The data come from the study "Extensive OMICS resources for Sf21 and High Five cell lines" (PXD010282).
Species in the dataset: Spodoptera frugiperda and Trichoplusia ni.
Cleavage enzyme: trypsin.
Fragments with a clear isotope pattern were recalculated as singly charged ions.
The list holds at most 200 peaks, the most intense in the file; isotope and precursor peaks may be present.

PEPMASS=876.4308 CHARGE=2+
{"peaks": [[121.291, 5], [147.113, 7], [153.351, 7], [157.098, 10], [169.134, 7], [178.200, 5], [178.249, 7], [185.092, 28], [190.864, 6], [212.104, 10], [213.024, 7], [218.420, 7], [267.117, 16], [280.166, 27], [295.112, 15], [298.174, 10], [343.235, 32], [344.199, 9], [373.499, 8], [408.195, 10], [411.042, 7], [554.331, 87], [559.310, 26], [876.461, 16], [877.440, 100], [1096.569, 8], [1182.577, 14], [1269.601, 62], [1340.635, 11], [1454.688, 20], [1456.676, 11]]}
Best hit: SPLNASSSYYQPNPVK
Assignment confidence: confident, 99%
Runners-up: none close
Modifications: none
Formula: C78H118N20O26
Calculated mass: 1750.8526 Da
Precursor mass error: -3.2 ppm
Backbone bonds with an ion: 8 of 15
Residues whose order the peaks leave open: S1-P2, S7-Q11, P12-N13, P14-V15
Fragment assignments:
| m/z | ion |
|---|---|
| 147.113 | y1 |
| 343.235 | y3 |
| 554.331 | y5 |
| 1182.577 | y10 |
| 1269.601 | y11 |
| 1340.635 | y12 |
| 1454.688 | y13 |
| 185.092 | b2 |
| 298.174 | b3 |
| 280.166 | b3-18 |
| 157.098 | a2 |
| 212.104 | int(PN) |